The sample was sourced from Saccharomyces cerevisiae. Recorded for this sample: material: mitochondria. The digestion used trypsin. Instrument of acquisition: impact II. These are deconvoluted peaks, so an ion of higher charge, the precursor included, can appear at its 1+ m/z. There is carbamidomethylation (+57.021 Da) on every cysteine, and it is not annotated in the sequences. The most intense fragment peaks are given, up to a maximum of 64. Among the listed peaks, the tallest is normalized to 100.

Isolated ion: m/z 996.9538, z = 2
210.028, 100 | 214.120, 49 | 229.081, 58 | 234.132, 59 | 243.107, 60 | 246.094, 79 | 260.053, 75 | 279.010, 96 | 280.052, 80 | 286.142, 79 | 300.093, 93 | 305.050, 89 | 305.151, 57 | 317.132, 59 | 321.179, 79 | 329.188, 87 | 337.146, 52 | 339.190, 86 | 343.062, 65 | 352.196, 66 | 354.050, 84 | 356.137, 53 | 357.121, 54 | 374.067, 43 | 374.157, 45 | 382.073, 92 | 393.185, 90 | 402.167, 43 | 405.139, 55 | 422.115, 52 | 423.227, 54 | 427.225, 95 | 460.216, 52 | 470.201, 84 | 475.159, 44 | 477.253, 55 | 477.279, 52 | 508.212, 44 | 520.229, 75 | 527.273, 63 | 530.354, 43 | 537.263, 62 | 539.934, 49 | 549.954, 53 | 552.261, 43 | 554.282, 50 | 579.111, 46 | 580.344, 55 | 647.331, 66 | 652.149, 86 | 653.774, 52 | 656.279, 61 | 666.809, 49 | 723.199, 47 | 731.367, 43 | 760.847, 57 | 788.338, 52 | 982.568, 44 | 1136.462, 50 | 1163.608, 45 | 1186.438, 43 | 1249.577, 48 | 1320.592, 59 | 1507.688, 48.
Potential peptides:
1. QGMGLWALCEYFQFDK	0.90
PTMs: only the fixed ones | Formula: C92H129N21O25S2 | Theoretical neutral mass: 1991.8910 Da | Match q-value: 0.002 | Species: Saccharomyces cerevisiae | Measured neutral mass: 1991.893 Da
What each peak is: 537.263 y4; 1136.462 y8; 1249.577 y9; 1320.592 y10; 317.132 b3; 356.137 b4-H2O; 357.121 b4-NH3; 470.201 b5-NH3; 656.279 b6-NH3